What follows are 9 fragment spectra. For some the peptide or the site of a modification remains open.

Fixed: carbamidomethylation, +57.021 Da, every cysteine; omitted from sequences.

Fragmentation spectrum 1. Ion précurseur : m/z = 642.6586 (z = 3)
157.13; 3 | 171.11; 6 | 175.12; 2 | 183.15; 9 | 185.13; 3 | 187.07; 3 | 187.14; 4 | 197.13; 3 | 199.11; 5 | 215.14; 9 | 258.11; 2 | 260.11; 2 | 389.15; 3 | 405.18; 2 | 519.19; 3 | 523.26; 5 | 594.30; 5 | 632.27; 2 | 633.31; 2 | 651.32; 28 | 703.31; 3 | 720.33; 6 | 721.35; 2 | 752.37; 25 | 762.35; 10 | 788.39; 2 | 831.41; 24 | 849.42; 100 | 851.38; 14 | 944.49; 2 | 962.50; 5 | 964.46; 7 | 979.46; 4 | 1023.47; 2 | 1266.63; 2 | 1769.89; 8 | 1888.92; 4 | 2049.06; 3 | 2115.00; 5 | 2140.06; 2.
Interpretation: LAMQEFMLLPTGASNFR (prob. 99%)
Calculated monoisotopic mass: 1924.9539 Da
Residues the ladder does not order: L1-A2, M3-F6, S14-F16
Peak annotations: 157.13 a2, 171.11 PT-CO internal, 175.12 y1, 185.13 b2, 199.11 PT internal, 258.11 QE internal, 260.11 MQ internal, 389.15 MQE internal, 405.18 QEF internal, 523.26 y4, 594.30 y5, 633.31 y6-H2O, 651.32 y6, 703.31 b6-NH3, 720.33 b6, 752.37 y7, 831.41 y8-H2O, 849.42 y8, 851.38 b7, 944.49 y9-H2O, 962.50 y9, 964.46 b8

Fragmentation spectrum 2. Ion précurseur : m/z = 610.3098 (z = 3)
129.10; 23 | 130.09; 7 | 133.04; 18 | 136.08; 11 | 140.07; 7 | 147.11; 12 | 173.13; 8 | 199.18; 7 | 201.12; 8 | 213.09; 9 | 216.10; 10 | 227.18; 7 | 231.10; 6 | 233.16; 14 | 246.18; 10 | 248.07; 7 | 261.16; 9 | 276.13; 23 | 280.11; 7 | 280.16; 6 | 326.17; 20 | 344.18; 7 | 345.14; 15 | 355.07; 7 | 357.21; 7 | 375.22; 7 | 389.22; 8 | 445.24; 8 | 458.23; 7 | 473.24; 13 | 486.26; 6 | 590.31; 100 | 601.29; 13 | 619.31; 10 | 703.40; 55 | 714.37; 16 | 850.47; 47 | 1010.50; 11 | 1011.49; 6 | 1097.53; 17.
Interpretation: ETLFQLSCFISQEVK (prob. 99%)
Calculated monoisotopic mass: 1827.9077 Da
Residues the ladder does not order: E1-T2, F4-Q5, S11-Q12
Peak annotations: 129.10 y1-H2O, 130.09 y1-NH3, 133.04 imm(C(cam)), 147.11 y1, 173.13 LS-CO internal, 201.12 LS internal, 213.09 b2-H2O, 216.10 SQ internal, 231.10 b2, 233.16 LF-CO internal, 246.18 y2, 248.07 SC internal, 261.16 LF internal, 276.13 FQ internal, 326.17 b3-H2O, 344.18 b3, 345.14 SQE internal, 357.21 y3-H2O, 375.22 y3, 389.22 LFQ internal, 473.24 b4-H2O, 486.26 y4-NH3, 590.31 y5, 601.29 b5-H2O, 619.31 b5, 703.40 y6, 714.37 b6-H2O, 850.47 y7, 1010.50 y8, 1097.53 y9

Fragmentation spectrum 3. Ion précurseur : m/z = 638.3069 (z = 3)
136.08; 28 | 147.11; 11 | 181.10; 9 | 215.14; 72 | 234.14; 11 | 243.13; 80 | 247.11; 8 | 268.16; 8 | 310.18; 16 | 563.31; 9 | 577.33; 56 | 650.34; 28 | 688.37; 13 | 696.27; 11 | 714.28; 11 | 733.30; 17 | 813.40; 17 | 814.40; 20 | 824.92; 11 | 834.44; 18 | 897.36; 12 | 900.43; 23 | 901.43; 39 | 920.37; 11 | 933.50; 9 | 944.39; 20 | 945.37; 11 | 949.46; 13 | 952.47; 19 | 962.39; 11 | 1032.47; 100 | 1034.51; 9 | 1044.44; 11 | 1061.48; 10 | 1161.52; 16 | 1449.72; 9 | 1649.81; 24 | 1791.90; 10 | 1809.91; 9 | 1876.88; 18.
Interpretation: QYDSHTFTVEQPGIYK (prob. 90%)
Calculated monoisotopic mass: 1911.9003 Da
Residues the ladder does not order: Q1-T8, E10-Q11, P12-I14
Peak annotations: 136.08 imm(Y), 147.11 y1, 268.16 PGI internal, 310.18 y2, 577.33 y5, 688.37 y6-NH3, 714.28 b6-H2O, 834.44 y7, 933.50 y8, 962.39 b8-H2O

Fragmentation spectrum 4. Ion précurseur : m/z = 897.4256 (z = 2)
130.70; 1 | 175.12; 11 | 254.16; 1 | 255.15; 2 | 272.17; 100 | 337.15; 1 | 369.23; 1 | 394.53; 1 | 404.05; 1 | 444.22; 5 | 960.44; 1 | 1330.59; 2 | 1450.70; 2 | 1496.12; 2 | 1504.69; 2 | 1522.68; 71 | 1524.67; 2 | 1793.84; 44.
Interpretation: SFTTGSSSSLGYYSPPR (prob. 35%)
Peak annotations: 175.12 y1, 254.16 y2-H2O, 255.15 y2-NH3, 272.17 y2, 1522.68 b15, 1793.84 precursor

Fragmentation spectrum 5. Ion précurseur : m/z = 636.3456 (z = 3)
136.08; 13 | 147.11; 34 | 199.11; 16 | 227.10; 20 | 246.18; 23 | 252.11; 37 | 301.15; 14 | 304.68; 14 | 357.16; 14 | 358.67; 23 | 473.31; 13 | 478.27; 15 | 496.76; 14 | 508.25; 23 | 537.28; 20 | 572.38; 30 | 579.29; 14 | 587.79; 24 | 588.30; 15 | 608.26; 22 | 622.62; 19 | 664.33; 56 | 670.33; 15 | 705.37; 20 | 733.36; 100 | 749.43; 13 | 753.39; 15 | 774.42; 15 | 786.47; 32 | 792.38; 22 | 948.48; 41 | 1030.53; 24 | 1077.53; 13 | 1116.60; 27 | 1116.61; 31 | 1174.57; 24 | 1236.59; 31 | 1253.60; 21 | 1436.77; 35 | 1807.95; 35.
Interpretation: VGKDHVLQDEDVVQVVK (prob. 99%)
Calculated monoisotopic mass: 1906.0160 Da
Residues the ladder does not order: G2-H5, V6-L7, Q14-V15
Peak annotations: 147.11 y1, 246.18 y2, 301.15 GKD internal, 473.31 y4, 496.76 b9²⁺, 537.28 b5, 572.38 y5, 749.43 b7, 786.47 y7, 1030.53 y9, 1236.59 b11, 1807.95 y16

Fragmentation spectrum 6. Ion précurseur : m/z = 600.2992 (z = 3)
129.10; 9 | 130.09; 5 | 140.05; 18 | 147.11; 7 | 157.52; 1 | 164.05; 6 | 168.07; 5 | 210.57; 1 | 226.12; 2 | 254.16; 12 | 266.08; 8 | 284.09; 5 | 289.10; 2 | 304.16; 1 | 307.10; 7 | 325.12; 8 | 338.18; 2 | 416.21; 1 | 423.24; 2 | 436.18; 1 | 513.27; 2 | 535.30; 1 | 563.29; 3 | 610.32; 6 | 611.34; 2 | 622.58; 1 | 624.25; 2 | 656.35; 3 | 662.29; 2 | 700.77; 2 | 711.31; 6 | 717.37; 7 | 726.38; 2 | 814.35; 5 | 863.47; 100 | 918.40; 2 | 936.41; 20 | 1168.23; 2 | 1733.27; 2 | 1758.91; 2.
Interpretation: PQSHLSNGDPRPPPGDK (prob. 90%)
Calculated monoisotopic mass: 1797.8758 Da
Residues the ladder does not order: P1-Q2, S3-L5, S6-D9, P10-R11, P14-D16
Peak annotations: 129.10 y1-H2O, 130.09 y1-NH3, 147.11 y1, 226.12 b2, 254.16 PR internal, 338.18 SHL internal, 416.21 y4, 423.24 y8-H2O²⁺, 513.27 y5, 535.30 a5, 563.29 b5, 610.32 y6, 863.47 y8, 918.40 b9-H2O, 936.41 b9

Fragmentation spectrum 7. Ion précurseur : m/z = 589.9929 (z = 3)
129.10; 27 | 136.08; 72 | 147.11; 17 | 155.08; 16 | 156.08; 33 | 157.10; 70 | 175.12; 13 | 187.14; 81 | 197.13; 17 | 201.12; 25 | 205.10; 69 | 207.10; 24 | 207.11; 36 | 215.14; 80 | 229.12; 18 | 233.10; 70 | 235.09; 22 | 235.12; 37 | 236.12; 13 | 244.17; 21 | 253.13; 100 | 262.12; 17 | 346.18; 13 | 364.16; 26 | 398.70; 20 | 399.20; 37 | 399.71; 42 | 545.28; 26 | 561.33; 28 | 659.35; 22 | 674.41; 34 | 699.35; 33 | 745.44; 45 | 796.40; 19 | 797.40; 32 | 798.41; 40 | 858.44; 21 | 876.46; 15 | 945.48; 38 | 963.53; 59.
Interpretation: EIPHTVQAFALDISVK (prob. 90%)
Calculated monoisotopic mass: 1766.9567 Da
Residues the ladder does not order: E1-A8, D12-V15
Peak annotations: 129.10 y1-H2O, 147.11 y1, 215.14 a2, 561.33 y5, 659.35 b6-H2O, 674.41 y6, 745.44 y7, 876.46 b8

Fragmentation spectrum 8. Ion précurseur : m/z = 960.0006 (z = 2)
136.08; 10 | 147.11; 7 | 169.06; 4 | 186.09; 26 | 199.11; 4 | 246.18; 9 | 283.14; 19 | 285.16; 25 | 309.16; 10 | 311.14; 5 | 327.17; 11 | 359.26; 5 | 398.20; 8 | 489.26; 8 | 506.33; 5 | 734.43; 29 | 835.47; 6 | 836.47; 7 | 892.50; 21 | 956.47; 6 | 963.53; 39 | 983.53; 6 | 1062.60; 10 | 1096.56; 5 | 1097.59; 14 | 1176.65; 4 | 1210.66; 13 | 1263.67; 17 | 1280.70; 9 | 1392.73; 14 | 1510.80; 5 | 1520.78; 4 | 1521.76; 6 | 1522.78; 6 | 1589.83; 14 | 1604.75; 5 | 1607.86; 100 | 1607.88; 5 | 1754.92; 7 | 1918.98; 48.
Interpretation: GQVLEESNVAGTPMFIVK (prob. 99%)
Calculated monoisotopic mass: 1917.9870 Da
Residues the ladder does not order: G1-Q2, P13-M14
Peak annotations: 147.11 y1, 169.06 b2-NH3, 186.09 b2, 199.11 TP internal, 246.18 y2, 285.16 b3, 327.17 AGTP internal, 359.26 y3, 506.33 y4, 734.43 y6, 835.47 y7, 892.50 y8, 956.47 b9, 963.53 y9, 1062.60 y10, 1176.65 y11, 1263.67 y12, 1392.73 y13, 1521.76 y14, 1522.78 y14 M+1, 1918.98 precursor

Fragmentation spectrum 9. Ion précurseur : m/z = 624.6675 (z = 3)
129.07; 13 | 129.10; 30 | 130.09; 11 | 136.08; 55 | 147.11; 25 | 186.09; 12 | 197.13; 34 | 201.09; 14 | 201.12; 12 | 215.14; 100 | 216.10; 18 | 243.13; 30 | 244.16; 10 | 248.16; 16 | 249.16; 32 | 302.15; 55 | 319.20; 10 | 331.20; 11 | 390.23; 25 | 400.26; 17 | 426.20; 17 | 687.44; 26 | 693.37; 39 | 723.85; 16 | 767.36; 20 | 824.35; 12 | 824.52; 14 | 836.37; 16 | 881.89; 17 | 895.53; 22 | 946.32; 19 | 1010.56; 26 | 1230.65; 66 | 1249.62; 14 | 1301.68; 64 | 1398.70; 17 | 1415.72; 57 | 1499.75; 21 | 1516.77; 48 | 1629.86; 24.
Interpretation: EILTNAGYDAHALIAATK (prob. 99%)
Calculated monoisotopic mass: 1870.9789 Da
Residues the ladder does not order: E1-I2, G7-Y8, A10-H11, A12-I14
Peak annotations: 129.07 AG internal, 129.10 y1-H2O, 130.09 y1-NH3, 136.08 imm(Y), 147.11 y1, 186.09 NA internal, 215.14 a2, 216.10 TN internal, 243.13 b2, 248.16 y2, 319.20 y3, 390.23 y4, 687.44 y7, 895.53 y9, 1010.56 y10, 1230.65 y12, 1301.68 y13, 1398.70 y14-NH3, 1415.72 y14, 1499.75 y15-NH3, 1516.77 y15, 1629.86 y16

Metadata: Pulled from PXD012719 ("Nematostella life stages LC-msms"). Sampled organism(s): Nematostella vectensis. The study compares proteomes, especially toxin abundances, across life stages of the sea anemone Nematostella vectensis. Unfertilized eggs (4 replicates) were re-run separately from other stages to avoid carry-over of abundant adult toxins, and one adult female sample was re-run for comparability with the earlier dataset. Proteolysis: trypsin. Spectra were acquired on Q Exactive. Note that fragments of known charge are reported as if singly charged.